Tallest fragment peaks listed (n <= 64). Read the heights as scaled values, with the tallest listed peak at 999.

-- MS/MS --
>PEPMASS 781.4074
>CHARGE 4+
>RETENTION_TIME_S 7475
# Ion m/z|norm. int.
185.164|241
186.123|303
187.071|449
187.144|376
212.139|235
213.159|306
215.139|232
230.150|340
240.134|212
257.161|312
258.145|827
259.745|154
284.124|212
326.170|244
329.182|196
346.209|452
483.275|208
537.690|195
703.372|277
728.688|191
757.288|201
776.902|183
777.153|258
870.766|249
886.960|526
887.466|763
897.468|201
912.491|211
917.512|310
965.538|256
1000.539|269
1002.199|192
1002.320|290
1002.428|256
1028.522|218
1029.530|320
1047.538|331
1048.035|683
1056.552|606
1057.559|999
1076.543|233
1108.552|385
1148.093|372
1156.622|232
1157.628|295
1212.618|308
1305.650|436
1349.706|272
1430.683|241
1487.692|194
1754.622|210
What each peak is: {"y3": 346.209, "y9": 965.538, "y9++": 483.275, "y13": 1349.706, "y19++": 1048.035, "y21++": 1148.093, "y22++": 1212.618, "y24++": 1305.650, "y24+++": 870.766, "b2": 230.150, "b16++": 887.466, "y2-H2O": 257.161, "y2-NH3": 258.145, "y3-NH3": 329.182, "b2-H2O": 212.139, "b9-H2O": 897.468, "b11-H2O": 1157.628, "precursor-H2O++++": 776.902, "precursor-NH3++++": 777.153, "internal-PAD": 284.124}
Top hit: KTLGLGEESIFSRPEQ(deam)PADTGKGYTLAQK
Est. probability: 75%
Runners-up: none

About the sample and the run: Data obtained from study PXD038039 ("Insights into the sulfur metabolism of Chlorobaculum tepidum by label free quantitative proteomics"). Sample source (organism): Chlorobaculum tepidum TLS. Sample details: material: whole cell lysate; time: 40 hours post incubation. Proteins were subjected to digestion with trypsin. Fragmentation was done with HCD.